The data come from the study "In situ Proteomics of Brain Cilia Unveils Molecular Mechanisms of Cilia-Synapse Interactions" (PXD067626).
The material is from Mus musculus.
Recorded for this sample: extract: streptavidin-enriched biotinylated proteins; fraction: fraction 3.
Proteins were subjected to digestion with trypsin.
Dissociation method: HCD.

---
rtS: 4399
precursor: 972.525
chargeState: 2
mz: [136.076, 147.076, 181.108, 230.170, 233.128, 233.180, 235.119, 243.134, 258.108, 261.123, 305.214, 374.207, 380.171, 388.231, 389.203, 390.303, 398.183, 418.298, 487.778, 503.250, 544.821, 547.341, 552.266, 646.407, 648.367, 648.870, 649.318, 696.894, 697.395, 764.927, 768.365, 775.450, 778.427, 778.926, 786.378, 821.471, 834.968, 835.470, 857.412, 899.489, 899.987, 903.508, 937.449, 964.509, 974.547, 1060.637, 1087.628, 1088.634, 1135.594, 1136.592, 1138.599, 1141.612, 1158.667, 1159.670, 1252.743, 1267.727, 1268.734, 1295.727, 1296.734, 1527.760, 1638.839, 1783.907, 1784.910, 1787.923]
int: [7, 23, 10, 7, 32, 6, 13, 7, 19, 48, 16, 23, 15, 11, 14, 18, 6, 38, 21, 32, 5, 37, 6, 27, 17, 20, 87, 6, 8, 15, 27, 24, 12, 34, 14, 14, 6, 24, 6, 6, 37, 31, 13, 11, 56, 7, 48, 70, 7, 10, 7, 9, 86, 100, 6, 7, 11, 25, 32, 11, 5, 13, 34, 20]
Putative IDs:
1. [TMTpro]-IEVEQALAHPYLEQ | near certain
Theoretical neutral mass: 1943.0325 Da
Share of listed intensity explained: 70%
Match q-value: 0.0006
Protein match: Mitogen-activated protein kinase 1 (Mapk1, P63085)
Residues: 300-313
Protein's organism: Mus musculus
Observed mass: 1943.035 Da
Specificity: one end was not made by the enzyme
Order not fixed by the main ion series: none
Annotated peaks: immonium Y (136.076), y1+ (147.076), PY-CO internal (233.128), HP internal (235.119), LE internal (243.134), y2-H2O+ (258.108), PY internal (261.123), whole tag (305.214), PYL internal (374.207), y3+ (389.203), a1+ (390.303), HPY internal (398.183), b1+ (418.298), PYLE internal (503.250), b2+ (547.341), y4+ (552.266), b3+ (646.407), b9++ (648.367), b9++ 13C (648.870), y5+ (649.318), b10++ (696.894), b10++ 13C (697.395), y6-H2O+ (768.365), b4+ (775.450), b11++ (778.427), y6+ (786.378), b12++ (834.968), y7+ (857.412), b13++ (899.489), b5+ (903.508), b6+ (974.547), b7+ (1087.628), b8+ (1158.667), b8+ 13C (1159.670), a9+ (1267.727), a9+ 13C (1268.734), b9+ (1295.727), b9+ 13C (1296.734)